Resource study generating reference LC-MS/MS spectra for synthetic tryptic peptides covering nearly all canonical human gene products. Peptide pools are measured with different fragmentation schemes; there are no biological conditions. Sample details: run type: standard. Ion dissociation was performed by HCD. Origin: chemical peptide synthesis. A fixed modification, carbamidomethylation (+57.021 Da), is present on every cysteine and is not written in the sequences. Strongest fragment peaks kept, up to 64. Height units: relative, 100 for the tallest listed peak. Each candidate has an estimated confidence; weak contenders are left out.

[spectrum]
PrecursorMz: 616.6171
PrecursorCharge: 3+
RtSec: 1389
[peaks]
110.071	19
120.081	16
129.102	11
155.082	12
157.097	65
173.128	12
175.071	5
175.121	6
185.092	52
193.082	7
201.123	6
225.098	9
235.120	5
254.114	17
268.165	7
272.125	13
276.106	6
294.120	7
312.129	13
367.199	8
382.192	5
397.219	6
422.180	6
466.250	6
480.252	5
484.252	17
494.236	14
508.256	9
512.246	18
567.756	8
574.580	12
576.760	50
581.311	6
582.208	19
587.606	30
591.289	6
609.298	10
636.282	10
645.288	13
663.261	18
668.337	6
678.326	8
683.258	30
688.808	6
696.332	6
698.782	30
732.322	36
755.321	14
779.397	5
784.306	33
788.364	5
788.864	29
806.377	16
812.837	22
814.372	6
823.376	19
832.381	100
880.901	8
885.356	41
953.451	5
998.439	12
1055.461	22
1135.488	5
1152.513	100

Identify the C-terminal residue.
R, that is, arginine.

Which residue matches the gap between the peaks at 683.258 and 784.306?
Observed 101.048, residue mass 101.048, matched to threonine (T).

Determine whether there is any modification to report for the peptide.
No, there is none to report.

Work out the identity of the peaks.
{"y1 +R": 175.121, "y3 +CS": 422.180, "y4 +C": 582.208, "y5 +T": 683.258, "y6 +T": 784.306, "y7 +T": 885.356, "y8 +L": 998.439, "y9 +G": 1055.461, "y10 +P": 1152.513, "y10^2": 576.760, "y11^2 +H": 645.288, "y12^2 +S": 688.808, "y13^2 +S": 732.322, "y14^2 +L": 788.864, "y15^2 +S": 832.381, "y16^2 +P": 880.901, "y16^3": 587.606, "b2 +SP": 185.092, "b3 +S": 272.125, "b7": 696.332, "y10-NH3": 1135.488, "y10-H2O^2": 567.756, "y11-H2O^2": 636.282, "y15-H2O^2": 823.376, "b3-H2O": 254.114, "b4-H2O": 367.199, "b7-H2O": 678.326, "a2": 157.097, "a7": 668.337, "PG internal": 155.082, "SL-CO internal": 173.128, "SS internal": 175.071, "SL internal": 201.123, "SH internal": 225.098, "HP internal": 235.120, "PGL internal": 268.165, "SSH-H2O internal": 294.120, "SSH internal": 312.129, "PSLSSH internal": 609.298, "immonium H": 110.071}

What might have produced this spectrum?
SPSLSSHPGLTTTCCSR
Reliability: near certain, 99%